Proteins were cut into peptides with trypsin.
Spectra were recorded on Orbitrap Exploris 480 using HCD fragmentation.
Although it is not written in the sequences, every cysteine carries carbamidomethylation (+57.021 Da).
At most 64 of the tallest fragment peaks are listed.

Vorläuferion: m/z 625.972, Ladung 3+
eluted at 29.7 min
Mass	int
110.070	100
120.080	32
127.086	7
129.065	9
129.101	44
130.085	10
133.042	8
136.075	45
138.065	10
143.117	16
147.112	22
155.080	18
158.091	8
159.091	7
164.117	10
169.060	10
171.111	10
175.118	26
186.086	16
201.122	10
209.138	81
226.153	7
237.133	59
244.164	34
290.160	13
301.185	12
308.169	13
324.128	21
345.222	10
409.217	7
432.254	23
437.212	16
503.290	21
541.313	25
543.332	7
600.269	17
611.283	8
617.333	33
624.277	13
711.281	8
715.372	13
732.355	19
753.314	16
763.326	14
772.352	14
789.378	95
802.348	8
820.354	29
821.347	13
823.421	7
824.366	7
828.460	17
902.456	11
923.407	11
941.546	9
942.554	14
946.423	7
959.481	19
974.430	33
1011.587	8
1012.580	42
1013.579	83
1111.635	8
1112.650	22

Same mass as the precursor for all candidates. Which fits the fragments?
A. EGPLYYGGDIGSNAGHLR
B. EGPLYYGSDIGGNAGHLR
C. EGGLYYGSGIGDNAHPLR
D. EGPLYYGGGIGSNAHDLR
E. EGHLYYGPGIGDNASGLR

Choice E (EGHLYYGPGIGDNASGLR). b and y ions matched: 1 for A, 1 for B, 1 for C, 1 for D and 15 for E.

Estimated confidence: 99%
Fragment assignments: 175.118 is y1; 345.222 is y3; 432.254 is y4; 503.290 is y5; 617.333 is y6; 732.355 is y7; 789.378 is y8; 902.456 is y9; 959.481 is y10; 324.128 is b3; 437.212 is b4; 600.269 is b5; 763.326 is b6; 820.354 is b7; 974.430 is b9; 158.091 is y1-NH3; 772.352 is y8-NH3; 169.060 is b2-H2O; 802.348 is b7-H2O; 409.217 is a4; 127.086 is int(GP-CO); 143.117 is int(GI-CO); 155.080 is int(GP); 171.111 is int(GI); 186.086 is int(NA); 308.169 is int(GHL); 110.070 is H immonium; 136.075 is Y immonium